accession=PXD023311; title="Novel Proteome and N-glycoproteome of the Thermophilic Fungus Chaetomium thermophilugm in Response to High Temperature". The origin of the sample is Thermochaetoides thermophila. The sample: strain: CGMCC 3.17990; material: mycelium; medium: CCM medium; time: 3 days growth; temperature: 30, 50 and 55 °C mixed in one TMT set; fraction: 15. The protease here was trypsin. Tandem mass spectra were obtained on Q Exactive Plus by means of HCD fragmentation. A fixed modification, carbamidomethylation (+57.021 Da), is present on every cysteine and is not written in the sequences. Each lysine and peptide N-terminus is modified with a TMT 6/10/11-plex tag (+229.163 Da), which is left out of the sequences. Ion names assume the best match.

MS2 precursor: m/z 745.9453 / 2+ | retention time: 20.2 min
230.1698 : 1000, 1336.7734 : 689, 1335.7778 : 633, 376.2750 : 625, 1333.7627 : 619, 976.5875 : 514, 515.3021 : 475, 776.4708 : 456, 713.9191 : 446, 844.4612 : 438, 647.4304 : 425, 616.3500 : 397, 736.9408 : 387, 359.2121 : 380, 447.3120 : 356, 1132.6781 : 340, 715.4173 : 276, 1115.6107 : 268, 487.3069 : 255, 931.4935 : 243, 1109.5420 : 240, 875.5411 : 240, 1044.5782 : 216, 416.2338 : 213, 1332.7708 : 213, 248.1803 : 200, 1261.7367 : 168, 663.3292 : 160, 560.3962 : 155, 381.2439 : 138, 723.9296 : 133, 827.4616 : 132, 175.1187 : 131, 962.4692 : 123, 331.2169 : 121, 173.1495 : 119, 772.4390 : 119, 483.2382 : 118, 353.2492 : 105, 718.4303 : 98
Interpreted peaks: whole tag at 230.1698, a_1+ at 331.2169, b_1+ at 359.2121, y_1+ at 376.2750, b_2+ at 416.2338, y_2+ at 447.3120, a_3+ at 487.3069, b_3+ at 515.3021, y_3+ at 560.3962, b_4+ at 616.3500, y_4+ at 647.4304, b_5+ at 715.4173, p-H2O++ at 736.9408, y_5+ at 776.4708, b_6+ at 844.4612, y_6+ at 875.5411, b_7+ at 931.4935, y_7+ at 976.5875, b_8+ at 1044.5782, b_9+ at 1115.6107, y_9+ at 1132.6781
Best candidate: EGVTVESLAK
Reliability: secure
Modifications: only the fixed ones
Molecular formula: C60[13C]8H117N13[15N]2O21
Calculated mass: 1489.8758 Da
Precursor error: +0.2 ppm
Species: Chaetomium thermophilum